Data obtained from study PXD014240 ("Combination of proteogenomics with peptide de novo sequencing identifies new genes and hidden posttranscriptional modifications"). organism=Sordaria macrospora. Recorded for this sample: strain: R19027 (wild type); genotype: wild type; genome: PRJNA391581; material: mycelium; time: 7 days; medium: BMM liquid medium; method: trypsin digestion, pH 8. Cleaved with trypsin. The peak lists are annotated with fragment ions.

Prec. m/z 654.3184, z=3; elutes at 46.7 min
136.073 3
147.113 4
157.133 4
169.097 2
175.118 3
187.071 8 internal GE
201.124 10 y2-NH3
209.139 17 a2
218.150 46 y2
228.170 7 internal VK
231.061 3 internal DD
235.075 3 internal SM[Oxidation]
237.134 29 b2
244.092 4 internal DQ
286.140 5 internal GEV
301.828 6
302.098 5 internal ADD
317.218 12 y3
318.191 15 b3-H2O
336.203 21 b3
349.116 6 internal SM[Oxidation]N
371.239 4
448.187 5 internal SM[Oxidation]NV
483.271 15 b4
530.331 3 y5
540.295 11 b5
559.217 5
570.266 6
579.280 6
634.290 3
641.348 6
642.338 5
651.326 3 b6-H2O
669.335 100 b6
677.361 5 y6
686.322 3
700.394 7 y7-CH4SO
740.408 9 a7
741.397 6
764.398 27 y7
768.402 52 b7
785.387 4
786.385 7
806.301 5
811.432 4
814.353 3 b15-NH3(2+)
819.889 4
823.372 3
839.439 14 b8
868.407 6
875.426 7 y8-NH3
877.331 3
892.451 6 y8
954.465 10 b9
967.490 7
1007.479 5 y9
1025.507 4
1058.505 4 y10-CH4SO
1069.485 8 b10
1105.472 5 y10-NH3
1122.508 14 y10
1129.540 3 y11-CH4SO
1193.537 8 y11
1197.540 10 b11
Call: HVVFGEVADDQSM[Oxidation]NVVKA (prob. 0.99)
Elemental formula: C84H133N23O29S; Calculated mass: 1959.9360 Da; Intensity explained: 82%; Cleavages seen: 14 of 17; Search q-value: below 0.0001; Protein: Peptidyl-prolyl cis-trans isomerase (SMACR_01404, A0A8S8ZUD7); Residues: 181-198; Taxon: Sordaria macrospora; Measured neutral mass: 1959.933 Da; Stretches of unproven order: H1-V2, N14-V15, K17-A18